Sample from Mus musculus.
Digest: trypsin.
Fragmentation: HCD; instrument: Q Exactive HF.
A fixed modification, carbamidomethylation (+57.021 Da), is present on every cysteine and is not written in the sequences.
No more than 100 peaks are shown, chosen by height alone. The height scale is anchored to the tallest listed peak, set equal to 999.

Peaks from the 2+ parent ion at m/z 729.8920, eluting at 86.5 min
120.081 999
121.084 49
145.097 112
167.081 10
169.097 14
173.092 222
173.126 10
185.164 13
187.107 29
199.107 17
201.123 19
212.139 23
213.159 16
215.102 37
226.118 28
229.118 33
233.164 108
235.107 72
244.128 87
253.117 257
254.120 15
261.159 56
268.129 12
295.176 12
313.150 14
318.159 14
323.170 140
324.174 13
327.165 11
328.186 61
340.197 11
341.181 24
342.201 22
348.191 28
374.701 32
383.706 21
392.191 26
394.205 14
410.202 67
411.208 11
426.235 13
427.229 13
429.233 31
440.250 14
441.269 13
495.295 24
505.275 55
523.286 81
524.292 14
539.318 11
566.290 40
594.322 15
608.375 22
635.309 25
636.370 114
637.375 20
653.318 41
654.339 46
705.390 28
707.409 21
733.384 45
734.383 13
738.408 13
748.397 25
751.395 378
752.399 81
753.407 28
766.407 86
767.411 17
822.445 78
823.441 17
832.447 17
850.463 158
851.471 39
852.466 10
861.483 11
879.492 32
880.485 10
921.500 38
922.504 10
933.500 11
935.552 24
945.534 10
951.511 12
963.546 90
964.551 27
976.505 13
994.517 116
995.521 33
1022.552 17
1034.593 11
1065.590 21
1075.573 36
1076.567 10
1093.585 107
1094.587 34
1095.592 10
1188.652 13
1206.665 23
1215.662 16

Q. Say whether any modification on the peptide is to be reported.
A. Nope.

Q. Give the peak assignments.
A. 120.08 (immonium F); 121.08 (immonium F M+1); 145.10 (a2); 169.10 (int(AP)); 173.09 (b2); 173.13 (int(SL-CO)); 185.16 (int(VL-CO)); 187.11 (int(DV-CO)); 201.12 (int(SL)); 213.16 (int(VL)); 215.10 (int(DV)); 226.12 (b3-H2O); 229.12 (int(LD)); 233.16 (int(LF-CO)); 235.11 (y2-H2O); 244.13 (b3); 253.12 (y2); 254.12 (y2 M+1); 261.16 (int(LF)); 313.15 (int(PQS)); 323.17 (b4-H2O); 324.17 (b4-H2O M+1); 328.19 (int(LDV)); 341.18 (b4); 342.20 (int(LLD)); 348.19 (y3-H2O); 394.21 (int(APPQ)); 410.20 (int(PPQS)); 411.21 (int(PPQS) M+1); 426.24 (int(PQSL)); 429.23 (int(SLLD)); 441.27 (int(LLDV)); 523.29 (int(PPQSL)); 524.29 (int(PPQSL) M+1); 539.32 (int(PQSLL)); 566.29 (b6); 635.31 (b7-H2O); 636.37 (int(PPQSLL)); 637.38 (int(PPQSLL) M+1); 653.32 (b7); 654.34 (int(PQSLLD)); 738.41 (a8); 748.40 (b8-H2O); 766.41 (b8); 767.41 (b8 M+1); 861.48 (b9-H2O); 879.49 (b9); 976.51 (b10-H2O); 994.52 (b10); 995.52 (b10 M+1); 1065.59 (a11); 1075.57 (b11-H2O); 1076.57 (b11-H2O M+1); 1093.59 (b11); 1094.59 (b11 M+1); 1095.59 (b11 M+2); 1188.65 (b12-H2O); 1206.67 (b12); 1215.66 (y11)

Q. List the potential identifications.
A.
1. TAAPPQSLLDVLFS (prob. 0.99)